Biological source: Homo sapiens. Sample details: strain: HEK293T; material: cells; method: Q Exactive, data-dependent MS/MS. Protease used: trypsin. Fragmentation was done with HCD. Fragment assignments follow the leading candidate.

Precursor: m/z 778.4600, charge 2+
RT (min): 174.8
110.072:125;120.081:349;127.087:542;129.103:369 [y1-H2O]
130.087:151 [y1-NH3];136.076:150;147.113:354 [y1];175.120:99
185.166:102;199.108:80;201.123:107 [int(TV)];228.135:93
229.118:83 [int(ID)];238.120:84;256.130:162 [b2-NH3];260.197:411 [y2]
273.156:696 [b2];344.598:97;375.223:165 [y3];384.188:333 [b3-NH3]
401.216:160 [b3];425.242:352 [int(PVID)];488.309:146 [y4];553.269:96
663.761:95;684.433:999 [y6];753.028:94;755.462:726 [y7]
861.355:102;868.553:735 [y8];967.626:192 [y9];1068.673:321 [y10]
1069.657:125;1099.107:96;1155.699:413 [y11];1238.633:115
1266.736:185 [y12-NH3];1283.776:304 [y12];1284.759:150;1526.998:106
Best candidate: [+43.0058]-TKQSTVLAPVIDLK
Certainty: 95%
Formula: C69H122N18O22 | Error: +4.7 ppm | Explained intensity: 73% | Backbone bonds with an ion: 11 of 13 | Protein: Splicing factor 45 (RBM17, Q96I25) | Position in protein: 45-58 | Protein's organism: Homo sapiens | Observed mass: 1554.905 Da | Order not fixed by the main ion series: T1-K2, P9-V10